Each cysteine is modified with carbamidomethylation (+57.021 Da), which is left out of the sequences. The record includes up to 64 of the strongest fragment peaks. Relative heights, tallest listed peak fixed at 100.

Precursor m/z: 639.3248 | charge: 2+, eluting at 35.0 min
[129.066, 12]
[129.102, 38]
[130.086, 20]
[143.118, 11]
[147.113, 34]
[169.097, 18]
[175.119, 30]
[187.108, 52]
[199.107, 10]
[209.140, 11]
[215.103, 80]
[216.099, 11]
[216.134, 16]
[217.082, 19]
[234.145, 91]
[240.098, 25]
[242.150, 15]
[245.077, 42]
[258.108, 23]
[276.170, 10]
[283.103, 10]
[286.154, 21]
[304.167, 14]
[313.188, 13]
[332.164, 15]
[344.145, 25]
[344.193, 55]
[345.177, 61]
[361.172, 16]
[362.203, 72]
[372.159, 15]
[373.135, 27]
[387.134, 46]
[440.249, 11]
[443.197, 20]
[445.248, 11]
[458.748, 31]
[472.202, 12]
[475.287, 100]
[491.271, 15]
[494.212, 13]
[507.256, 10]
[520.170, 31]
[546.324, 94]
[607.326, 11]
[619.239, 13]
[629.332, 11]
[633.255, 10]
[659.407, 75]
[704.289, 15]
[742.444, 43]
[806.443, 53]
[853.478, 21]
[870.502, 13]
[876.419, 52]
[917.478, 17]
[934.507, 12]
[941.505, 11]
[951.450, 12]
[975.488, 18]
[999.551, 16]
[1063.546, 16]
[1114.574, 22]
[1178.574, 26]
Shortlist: {"VDEQM[Oxidation]LAIQSK": 0.99}
Mods: oxidation on M5; Formula: C53H92N14O20S; Mass error: +1.4 ppm; Share of listed intensity explained: 75%; Bond coverage: 10 of 10; Neutral mass: 1276.635 Da
Fragment matches:
ion	m/z
y1-18	129.102
y1-17	130.086
y1	147.113
a2	187.108
b2	215.103
int. QS	216.099
y2-18	216.134
int. DE-28	217.082
y2	234.145
int. EQ-18	240.098
int. IQ	242.150
int. DE	245.077
int. EQ	258.108
int. AIQ	313.188
int. M[Oxidation]LA	332.164
b3	344.145
y3-18	344.193
y3-17	345.177
y3	362.203
int. DEQ	373.135
int. M[Oxidation]LAI	445.248
y8-18^2	458.748
b4	472.202
y4	475.287
int. DEQM[Oxidation]	520.170
y5	546.324
precursor-64^2	607.326
b5	619.239
y6	659.407
y7-64	742.444
y7	806.443
y8-64	870.502
y8-17	917.478
y8	934.507
y9-64	999.551
y9	1063.546
y10-64	1114.574
y10	1178.574

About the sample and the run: The material is from Homo sapiens. Fragmentation by HCD.